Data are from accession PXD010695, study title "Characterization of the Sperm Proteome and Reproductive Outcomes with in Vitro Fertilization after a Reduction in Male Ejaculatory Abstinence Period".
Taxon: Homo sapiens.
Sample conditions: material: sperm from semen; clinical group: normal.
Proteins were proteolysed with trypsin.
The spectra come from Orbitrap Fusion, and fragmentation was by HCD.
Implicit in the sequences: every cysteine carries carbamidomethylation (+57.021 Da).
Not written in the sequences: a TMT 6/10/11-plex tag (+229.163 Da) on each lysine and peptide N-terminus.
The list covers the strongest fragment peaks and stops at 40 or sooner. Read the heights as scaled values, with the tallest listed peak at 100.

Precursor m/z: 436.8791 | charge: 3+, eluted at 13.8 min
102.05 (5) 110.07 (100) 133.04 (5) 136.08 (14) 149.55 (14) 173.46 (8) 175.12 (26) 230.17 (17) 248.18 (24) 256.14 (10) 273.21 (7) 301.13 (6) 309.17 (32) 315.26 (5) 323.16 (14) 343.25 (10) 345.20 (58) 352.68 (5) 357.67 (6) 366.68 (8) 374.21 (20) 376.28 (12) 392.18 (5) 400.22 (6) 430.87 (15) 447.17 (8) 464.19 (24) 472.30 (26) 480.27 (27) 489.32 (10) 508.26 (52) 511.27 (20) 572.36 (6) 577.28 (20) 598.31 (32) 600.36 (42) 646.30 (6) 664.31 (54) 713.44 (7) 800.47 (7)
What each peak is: y(1) = 175.12 | y(3) = 464.19 | y(4) = 577.28 | y(5) = 664.31 | b(1) = 345.20 | b(2) = 508.26 | b(3)(2+) = 323.16 | b(4)(2+) = 366.68 | y(3)-NH3 = 447.17 | y(5)-H2O = 646.30 | y(6)-H2O(2+) = 392.18 | b(4)-H2O(2+) = 357.67 | a(2) = 480.27 | precursor-H2O(3+) = 430.87 | int(YH) = 301.13 | imm E = 102.05 | imm H = 110.07 | imm C(cam) = 133.04 | imm Y = 136.08 | cleaved tag = 230.17
Candidate sequences: {"DYHSLCER": "99%"}
Calculated monoisotopic mass: 1307.6131 Da; Error: +1.8 ppm; Matched intensity: 61%; Backbone bonds with an ion: 6 of 7; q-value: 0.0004; Protein: G protein-coupled receptor kinase 6 (GRK6, P43250); Position in protein: 52-59
Probable second peptide in the scan: IEQISHAQR, charge 3, m/z 437.58; its peaks: y(3) = 374.21 | b(2) = 472.30 | y(4) = 511.27 | y(5) = 598.31 | b(3) = 600.36 | b(4) = 713.44 | b(5) = 800.47